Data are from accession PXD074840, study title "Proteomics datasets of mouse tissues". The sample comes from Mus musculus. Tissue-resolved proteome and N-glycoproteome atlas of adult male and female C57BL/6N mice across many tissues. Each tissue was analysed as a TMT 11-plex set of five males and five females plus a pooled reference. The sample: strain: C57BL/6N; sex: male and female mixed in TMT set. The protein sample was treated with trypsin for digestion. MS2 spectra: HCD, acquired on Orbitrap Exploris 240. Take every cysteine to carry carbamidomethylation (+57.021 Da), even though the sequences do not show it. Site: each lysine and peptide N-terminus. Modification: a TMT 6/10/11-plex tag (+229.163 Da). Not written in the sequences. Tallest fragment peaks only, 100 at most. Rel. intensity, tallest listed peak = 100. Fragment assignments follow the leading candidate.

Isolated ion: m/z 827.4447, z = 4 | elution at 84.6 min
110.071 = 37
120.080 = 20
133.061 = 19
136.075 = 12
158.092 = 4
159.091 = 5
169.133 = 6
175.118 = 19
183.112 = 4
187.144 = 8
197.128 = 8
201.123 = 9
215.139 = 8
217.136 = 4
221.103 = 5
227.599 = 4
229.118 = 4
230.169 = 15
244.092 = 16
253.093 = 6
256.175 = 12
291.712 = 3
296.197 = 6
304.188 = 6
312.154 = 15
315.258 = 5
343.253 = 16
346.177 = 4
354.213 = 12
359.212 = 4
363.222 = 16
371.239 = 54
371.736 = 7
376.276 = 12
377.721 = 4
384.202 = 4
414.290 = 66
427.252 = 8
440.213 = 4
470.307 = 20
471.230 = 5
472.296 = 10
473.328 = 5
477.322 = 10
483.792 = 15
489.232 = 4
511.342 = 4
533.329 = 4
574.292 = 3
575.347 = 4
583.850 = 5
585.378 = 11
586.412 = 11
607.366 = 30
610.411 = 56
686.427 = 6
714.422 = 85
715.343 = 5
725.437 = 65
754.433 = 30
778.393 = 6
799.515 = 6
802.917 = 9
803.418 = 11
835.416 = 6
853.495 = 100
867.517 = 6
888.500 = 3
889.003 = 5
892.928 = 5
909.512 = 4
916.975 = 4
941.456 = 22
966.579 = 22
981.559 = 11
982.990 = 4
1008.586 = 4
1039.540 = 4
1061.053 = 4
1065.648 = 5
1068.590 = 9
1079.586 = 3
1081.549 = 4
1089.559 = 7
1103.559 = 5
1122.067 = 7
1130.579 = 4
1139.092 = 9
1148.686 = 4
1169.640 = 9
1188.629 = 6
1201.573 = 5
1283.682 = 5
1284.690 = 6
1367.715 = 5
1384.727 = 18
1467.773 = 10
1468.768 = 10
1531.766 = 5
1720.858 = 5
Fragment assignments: y1 +R at 175.118, y3 +PV at 371.239, y4 +V at 470.307, y5 +H at 607.366, y5 2+ at 304.188, y6 +F at 754.433, y6 2+ at 377.721, y7 +I at 867.517, y8 +N at 981.559, y9 +S at 1068.590, y10 +T at 1169.640, y11 +N at 1283.682, y12 +T at 1384.727, y13 +M(ox) at 1531.766, b1 +I at 343.253, b2 +A at 414.290, b3 +P at 511.342, b4 +V at 610.411, b5 +D at 725.437, b6 +Q at 853.495, b7 +I at 966.579, b8 +V at 1065.648, b14 2+ at 888.500, b24 2+ at 1468.768, y1-NH3 at 158.092, y2-H2O at 256.175, y3-NH3 at 354.213, y12-NH3 at 1367.715, y13-CH4SO at 1467.773, b9-H2O at 1148.686, b17-NH3 2+ at 1061.053, a1 at 315.258, int(PV-CO) at 169.133, int(VT-H2O) at 183.112, int(TL-CO) at 187.144, int(PV) at 197.128, int(VT) at 201.123, int(TL) at 215.139, int(LD) at 229.118, int(DQ) at 244.092, int(DH) at 253.093, int(VPV) at 296.197, int(PVD) at 312.154, int(TLM) at 346.177, int(FHV) at 384.202, int(PVDQ) at 440.213, Imm-H at 110.071, Imm-F at 120.080, intact tag at 230.169, b14 2+ M+1 at 889.003, y11 M+1 at 1284.690
Best match: IAPVDQIVTLMLDHM(ox)TNTSNIFHVPVR
Match probability: 95%
Elemental formula: C144[13C]4H241N38[15N]O42S2; Monoisotopic mass: 3305.7467 Da; Precursor error: +0.9 ppm; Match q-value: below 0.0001; Protein's organism: Mus musculus; Stretches of unproven order: T9-H14, P25-V26